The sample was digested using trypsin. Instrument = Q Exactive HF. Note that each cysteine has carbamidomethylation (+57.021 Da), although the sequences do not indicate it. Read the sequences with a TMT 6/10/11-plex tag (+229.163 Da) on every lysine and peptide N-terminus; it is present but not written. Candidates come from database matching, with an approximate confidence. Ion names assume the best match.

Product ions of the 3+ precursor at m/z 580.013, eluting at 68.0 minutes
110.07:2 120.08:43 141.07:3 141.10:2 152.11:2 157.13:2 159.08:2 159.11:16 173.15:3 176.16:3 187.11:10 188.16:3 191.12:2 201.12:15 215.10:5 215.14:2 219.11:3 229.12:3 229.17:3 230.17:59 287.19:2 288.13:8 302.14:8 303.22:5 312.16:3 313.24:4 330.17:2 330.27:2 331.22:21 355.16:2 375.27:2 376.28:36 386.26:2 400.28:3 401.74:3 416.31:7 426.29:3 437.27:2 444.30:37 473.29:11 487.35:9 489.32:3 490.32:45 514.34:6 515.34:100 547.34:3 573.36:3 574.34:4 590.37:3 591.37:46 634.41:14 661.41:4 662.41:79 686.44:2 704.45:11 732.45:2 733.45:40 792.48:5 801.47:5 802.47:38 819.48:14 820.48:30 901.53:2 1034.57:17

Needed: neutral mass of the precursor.
By the relation M = (m/z − 1.00728) × 3, M is 1737.017 Da.

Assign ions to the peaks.
376.28 is y1; 490.32 is y2; 591.37 is y3; 704.45 is y4; 819.48 is y5; 331.22 is b1; 444.30 is b2; 515.34 is b3; 662.41 is b4; 733.45 is b5; 820.48 is b6; 1034.57 is b8; 473.29 is y2-NH3; 573.36 is y3-H2O; 686.44 is y4-H2O; 801.47 is y5-H2O; 426.29 is b2-H2O; 802.47 is b6-H2O; 901.53 is b7-H2O; 303.22 is a1; 416.31 is a2; 487.35 is a3; 634.41 is a4; 792.48 is a6; 574.34 is precursor-NH3+++; 141.07 is int. AS-H2O; 159.08 is int. AS; 159.11 is int. SV-CO; 187.11 is int. SV; 191.12 is int. AF-CO; 201.12 is int. DL-CO; 215.10 is int. VD; 215.14 is int. LT; 219.11 is int. AF; 229.12 is int. DL; 302.14 is int. SVD; 312.16 is int. DLT-H2O; 330.17 is int. DLT; 120.08 is imm F; 230.17 is cleaved tag

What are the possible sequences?
TLAFASVDLTNK - 99%

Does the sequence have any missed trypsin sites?
No.